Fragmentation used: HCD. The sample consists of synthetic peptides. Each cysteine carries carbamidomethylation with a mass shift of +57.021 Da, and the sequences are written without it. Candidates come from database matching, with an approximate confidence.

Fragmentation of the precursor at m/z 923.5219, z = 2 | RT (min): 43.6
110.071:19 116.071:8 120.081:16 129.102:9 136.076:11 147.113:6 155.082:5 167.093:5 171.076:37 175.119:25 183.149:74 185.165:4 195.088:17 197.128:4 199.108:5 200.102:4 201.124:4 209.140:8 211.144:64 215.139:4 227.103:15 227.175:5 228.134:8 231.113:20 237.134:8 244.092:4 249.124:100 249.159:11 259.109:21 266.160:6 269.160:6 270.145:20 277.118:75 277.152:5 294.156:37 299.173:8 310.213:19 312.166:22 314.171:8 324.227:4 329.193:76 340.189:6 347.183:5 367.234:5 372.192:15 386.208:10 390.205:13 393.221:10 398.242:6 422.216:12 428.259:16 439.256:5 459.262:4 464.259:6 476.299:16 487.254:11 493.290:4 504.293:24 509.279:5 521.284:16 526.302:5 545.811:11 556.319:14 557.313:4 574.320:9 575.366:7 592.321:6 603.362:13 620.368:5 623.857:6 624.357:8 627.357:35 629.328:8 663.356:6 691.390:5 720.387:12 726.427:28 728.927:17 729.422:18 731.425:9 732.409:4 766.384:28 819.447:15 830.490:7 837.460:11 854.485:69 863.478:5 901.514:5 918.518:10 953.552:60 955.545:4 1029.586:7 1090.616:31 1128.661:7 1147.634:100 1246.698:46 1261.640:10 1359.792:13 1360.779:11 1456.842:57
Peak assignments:
175.119	y1+
329.193	y3+
428.259	y4+
556.319	y5+
627.357	y6+
726.427	y7+
854.485	y8+
953.552	y9+
1090.616	y10+
545.811	y10++
1147.634	y11+
574.320	y11++
1246.698	y12+
623.857	y12++
1359.792	y13+
1456.842	y14+
728.927	y14++
277.118	b2+
390.205	b3+
487.254	b4+
312.166	y3-NH3+
837.460	y8-NH3+
259.109	b2-H2O+
372.192	b3-H2O+
249.124	a2+
459.262	a4+
155.082	int PG
167.093	int GH-CO
183.149	int LP-CO
195.088	int GH
197.128	int VP
200.102	int AQ
209.140	int HV-CO
211.144	int LP
228.134	int VQ
237.134	int HV
294.156	int VGH
299.173	int QVA
310.213	int PIV
324.227	int LPI
367.234	int PIVG
398.242	int VQVA
422.216	int GHVQ
464.259	int HVQV
504.293	int PIVGH
603.362	int PIVGHV
110.071	Imm-H
120.081	Imm-F
624.357	y12++ iso1
729.422	y14++ iso1
Best candidate: EFLPIVGHVQVAQVPGR
Match probability: 0.99
Runners-up: none in contention
Modified residues: none
Elemental formula: C85H136N24O22
Calculated mass: 1845.0261 Da